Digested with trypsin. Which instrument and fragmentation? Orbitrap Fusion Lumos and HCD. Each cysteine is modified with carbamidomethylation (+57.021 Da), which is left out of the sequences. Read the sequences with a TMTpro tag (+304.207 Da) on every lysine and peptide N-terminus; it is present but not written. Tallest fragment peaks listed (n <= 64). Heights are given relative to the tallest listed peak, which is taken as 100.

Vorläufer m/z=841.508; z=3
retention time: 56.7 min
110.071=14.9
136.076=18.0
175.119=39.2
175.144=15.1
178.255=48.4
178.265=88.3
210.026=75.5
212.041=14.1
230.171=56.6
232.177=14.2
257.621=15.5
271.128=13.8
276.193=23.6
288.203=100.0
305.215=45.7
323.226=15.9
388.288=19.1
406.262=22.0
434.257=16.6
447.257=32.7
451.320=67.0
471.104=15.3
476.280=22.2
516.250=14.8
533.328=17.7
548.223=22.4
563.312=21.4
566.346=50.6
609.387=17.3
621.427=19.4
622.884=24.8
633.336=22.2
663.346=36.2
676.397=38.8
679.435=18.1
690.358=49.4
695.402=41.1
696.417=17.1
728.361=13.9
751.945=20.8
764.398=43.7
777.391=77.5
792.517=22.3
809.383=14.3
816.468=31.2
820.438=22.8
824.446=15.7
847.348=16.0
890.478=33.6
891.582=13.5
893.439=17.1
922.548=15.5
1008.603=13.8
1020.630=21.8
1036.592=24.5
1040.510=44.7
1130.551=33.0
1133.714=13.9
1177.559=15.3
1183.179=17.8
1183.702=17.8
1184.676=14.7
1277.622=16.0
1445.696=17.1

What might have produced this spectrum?
TTPTDKHIEVLIDK
Confidence: 0.99

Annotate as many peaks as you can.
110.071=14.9 [imm(H)]
136.076=18.0 [unknown]
175.119=39.2 [unknown]
175.144=15.1 [unknown]
178.255=48.4 [unknown]
178.265=88.3 [unknown]
210.026=75.5 [unknown]
212.041=14.1 [unknown]
230.171=56.6 [unknown]
232.177=14.2 [unknown]
257.621=15.5 [unknown]
271.128=13.8 [unknown]
276.193=23.6 [unknown]
288.203=100.0 [unknown]
305.215=45.7 [whole tag]
323.226=15.9 [unknown]
388.288=19.1 [unknown]
406.262=22.0 [b1]
434.257=16.6 [unknown]
447.257=32.7 [unknown]
451.320=67.0 [y1]
471.104=15.3 [unknown]
476.280=22.2 [unknown]
516.250=14.8 [unknown]
533.328=17.7 [unknown]
548.223=22.4 [unknown]
563.312=21.4 [unknown]
566.346=50.6 [y2]
609.387=17.3 [unknown]
621.427=19.4 [unknown]
622.884=24.8 [unknown]
633.336=22.2 [unknown]
663.346=36.2 [unknown]
676.397=38.8 [unknown]
679.435=18.1 [y3]
690.358=49.4 [unknown]
695.402=41.1 [b7(2+)]
696.417=17.1 [unknown]
728.361=13.9 [unknown]
751.945=20.8 [b8(2+)]
764.398=43.7 [unknown]
777.391=77.5 [unknown]
792.517=22.3 [y4]
809.383=14.3 [unknown]
816.468=31.2 [b9(2+)]
820.438=22.8 [b5]
824.446=15.7 [unknown]
847.348=16.0 [unknown]
890.478=33.6 [unknown]
891.582=13.5 [y5]
893.439=17.1 [unknown]
922.548=15.5 [b11(2+)]
1008.603=13.8 [y12(2+)]
1020.630=21.8 [y6]
1036.592=24.5 [b13(2+)]
1040.510=44.7 [unknown]
1130.551=33.0 [unknown]
1133.714=13.9 [y7]
1177.559=15.3 [unknown]
1183.179=17.8 [unknown]
1183.702=17.8 [unknown]
1184.676=14.7 [unknown]
1277.622=16.0 [unknown]
1445.696=17.1 [unknown]